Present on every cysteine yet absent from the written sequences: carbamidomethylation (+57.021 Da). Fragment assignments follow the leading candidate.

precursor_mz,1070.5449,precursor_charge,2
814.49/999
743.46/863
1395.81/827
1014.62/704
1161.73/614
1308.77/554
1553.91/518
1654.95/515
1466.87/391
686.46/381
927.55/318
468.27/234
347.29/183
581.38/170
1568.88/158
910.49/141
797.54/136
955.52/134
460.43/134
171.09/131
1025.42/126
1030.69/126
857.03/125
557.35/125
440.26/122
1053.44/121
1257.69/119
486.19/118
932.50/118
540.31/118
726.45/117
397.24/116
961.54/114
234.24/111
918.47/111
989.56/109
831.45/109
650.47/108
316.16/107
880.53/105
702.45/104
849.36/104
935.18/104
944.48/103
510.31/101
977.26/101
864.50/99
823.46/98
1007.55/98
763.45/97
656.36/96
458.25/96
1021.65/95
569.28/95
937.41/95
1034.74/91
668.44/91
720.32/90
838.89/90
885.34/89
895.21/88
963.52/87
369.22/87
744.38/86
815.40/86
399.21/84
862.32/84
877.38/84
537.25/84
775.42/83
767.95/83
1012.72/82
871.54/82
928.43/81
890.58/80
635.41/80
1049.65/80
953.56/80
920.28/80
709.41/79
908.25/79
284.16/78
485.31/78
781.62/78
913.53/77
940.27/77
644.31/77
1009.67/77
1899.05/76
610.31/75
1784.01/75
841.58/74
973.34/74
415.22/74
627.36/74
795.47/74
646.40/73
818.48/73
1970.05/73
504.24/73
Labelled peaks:
ion	m/z
y2	234.24
y3	347.29
y4	460.43
y6	686.46
y7	743.46
y8	814.49
y9	927.55
y10	1014.62
y11	1161.73
y11(2+)	581.38
y12	1308.77
y13	1395.81
y14	1466.87
y15	1553.91
y16	1654.95
y17	1784.01
y18	1899.05
y19	1970.05
b2	171.09
b5	486.19
y6-18	668.44
y7-17	726.45
y8-17	797.54
y9-17	910.49
b5-18	468.27
b6-18	569.28
b7-18	656.36
b10-18	961.54
a5	458.25
a7	646.40
y7 M+1	744.38
y9 M+1	928.43
Interpretation: AVAN[Deamidated]ETSASFFSIAGPEIISK
Estimated confidence: fairly high, 95%
Mods: deamidation on N4; Chemical formula: C96H150N22O33; Mass error: +0.8 ppm; Neutral mass: 2139.075 Da; Residues the ladder does not order: A1-V2, P16-E17, S20-K21

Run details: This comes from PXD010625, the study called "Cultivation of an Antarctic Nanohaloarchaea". Proteolysis: trypsin. Spectrometer: Orbitrap Fusion Lumos. Fragment masses are of low resolution, good to about 0.5 m/z.